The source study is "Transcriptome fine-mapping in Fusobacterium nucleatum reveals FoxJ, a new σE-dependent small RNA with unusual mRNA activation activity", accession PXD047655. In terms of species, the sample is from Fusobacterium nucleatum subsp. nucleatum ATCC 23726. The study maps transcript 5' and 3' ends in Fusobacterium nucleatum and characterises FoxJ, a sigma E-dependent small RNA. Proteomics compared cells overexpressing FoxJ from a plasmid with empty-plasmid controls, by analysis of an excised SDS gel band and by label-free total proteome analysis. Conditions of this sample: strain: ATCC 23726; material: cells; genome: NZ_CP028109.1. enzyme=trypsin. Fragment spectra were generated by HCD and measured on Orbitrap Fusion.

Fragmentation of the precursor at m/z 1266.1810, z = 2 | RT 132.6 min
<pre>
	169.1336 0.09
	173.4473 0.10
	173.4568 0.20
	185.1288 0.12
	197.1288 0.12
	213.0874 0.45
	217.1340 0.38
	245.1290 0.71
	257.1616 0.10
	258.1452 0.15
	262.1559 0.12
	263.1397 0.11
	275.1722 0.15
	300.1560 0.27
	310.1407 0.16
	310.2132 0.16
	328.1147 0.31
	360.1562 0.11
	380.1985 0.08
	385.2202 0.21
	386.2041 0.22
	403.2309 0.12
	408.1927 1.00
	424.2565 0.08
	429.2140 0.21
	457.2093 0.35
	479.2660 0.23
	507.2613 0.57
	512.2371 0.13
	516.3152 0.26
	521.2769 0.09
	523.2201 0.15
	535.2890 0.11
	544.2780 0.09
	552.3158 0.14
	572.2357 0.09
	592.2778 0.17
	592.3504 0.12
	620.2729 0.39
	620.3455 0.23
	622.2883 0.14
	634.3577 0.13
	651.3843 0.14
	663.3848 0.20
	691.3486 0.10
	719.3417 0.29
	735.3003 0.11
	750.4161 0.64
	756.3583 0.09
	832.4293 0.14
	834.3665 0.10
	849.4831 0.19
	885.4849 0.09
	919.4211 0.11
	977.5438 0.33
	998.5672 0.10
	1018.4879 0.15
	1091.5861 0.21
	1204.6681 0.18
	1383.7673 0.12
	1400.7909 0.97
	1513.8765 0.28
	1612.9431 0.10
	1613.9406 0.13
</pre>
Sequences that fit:
#1 LADPDPFYVLPVLNGAVSFLQQK 99%
Modifications: none; Chemical formula: C120H183N27O33; Theoretical neutral mass: 2530.3472 Da; Backbone bonds with an ion: 16 of 22; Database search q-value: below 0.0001; Protein: Membrane protein insertase YidC (yidC, Q8RHA4); Position in protein: 128-150; Taxon: Fusobacterium nucleatum; Measured neutral mass: 2530.347 Da
Peaks accounted for:
185.1288,b2
257.1616,y2-H2O
258.1452,y2-NH3
275.1722,y2
300.1560,b3
310.1407,int. PDP
310.2132,int. VLP
328.1147,int. DPD
360.1562,int. DPF
385.2202,y3-H2O
386.2041,y3-NH3
403.2309,y3
408.1927,int. PFY
424.2565,int. PVLN
457.2093,int. PDPF
507.2613,int. PFYV
512.2371,b5
516.3152,y4
523.2201,int. DPFY
552.3158,int. PVLNGA
620.2729,int. PDPFY
620.3455,int. PFYVL
663.3848,y5
719.3417,int. PDPFYV
750.4161,y6
756.3583,b7
849.4831,y7
919.4211,b8
977.5438,y9
1018.4879,b9
1091.5861,y10
1204.6681,y11
1383.7673,y13-NH3
1400.7909,y13
1513.8765,y14
1612.9431,y15
1613.9406,y15 isotope